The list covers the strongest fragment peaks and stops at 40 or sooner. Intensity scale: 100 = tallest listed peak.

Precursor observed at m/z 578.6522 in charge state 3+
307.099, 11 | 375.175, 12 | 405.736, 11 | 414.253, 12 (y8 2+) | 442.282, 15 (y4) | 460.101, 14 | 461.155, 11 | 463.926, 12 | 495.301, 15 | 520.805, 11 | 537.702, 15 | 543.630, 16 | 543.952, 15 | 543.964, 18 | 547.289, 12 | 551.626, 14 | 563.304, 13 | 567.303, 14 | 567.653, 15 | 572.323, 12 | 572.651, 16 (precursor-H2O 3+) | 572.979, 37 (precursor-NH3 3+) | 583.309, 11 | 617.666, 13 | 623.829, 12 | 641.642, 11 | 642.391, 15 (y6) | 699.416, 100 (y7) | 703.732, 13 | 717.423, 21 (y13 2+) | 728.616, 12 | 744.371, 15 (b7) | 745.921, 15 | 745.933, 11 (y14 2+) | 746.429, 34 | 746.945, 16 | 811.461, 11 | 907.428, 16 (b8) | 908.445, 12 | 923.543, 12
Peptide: NEGPKAFYKGTVPRLG
Certainty: 0.90
PTMs: none
Molecular formula: C79H124N22O22
Monoisotopic mass: 1732.9261 Da
Precursor mass error: +5.0 ppm
Share of listed intensity explained: 39%
Residues whose order the peaks leave open: N1-E2, P4-F7, T11-V12, P13-G16

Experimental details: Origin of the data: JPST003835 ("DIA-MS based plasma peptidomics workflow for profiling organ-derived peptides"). The sample was prepared from Mus musculus. The study builds a DIA-MS peptidomics workflow for mouse plasma, using organ-derived peptides to make empirical spectral libraries. Peptide extracts from plasma and eleven organs were acquired by DDA and DIA, used to build libraries, and then applied to plasma DIA data. Experimental condition: material: liver; extract: endogenous peptide extract. Was there a digestion step? No, the peptides were measured without protease treatment. Source instrument: timsTOF HT.